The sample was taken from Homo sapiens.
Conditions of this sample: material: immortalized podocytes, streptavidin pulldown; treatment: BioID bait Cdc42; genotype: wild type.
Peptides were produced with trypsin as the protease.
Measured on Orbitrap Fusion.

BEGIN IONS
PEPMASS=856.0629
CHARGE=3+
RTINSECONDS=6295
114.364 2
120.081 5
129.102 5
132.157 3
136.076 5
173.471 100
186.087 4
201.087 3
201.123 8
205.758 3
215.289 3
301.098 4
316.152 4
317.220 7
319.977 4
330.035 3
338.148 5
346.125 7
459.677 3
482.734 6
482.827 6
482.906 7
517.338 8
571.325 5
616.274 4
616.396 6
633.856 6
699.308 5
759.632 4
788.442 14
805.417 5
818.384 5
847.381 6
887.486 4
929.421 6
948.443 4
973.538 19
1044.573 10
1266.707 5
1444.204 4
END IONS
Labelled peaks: 120.081 (Imm-F) | 129.102 (y1-H2O) | 136.076 (Imm-Y) | 316.152 (internal TVD) | 317.220 (y3) | 338.148 (b3) | 517.338 (y5) | 699.308 (b6) | 929.421 (b8-H2O) | 973.538 (y10) | 1044.573 (y11)
Candidate: AHEPTYFTVDC[+58.0055]AEAGQGDVSIGIK [probable, 90%]
Modified residues: carboxymethylation on C11
Monoisotopic mass: 2565.1693 Da
Error: -1.0 ppm
Matched intensity: 25%
Cleavages seen: 6 of 23
Protein match: Filamin-A (FLNA, P21333)
Location: 786-809
Species: Homo sapiens
Order not fixed by the main ion series: A1-E3, P4-Y6, F7-E13, G15-V19, S20-I21, G22-K24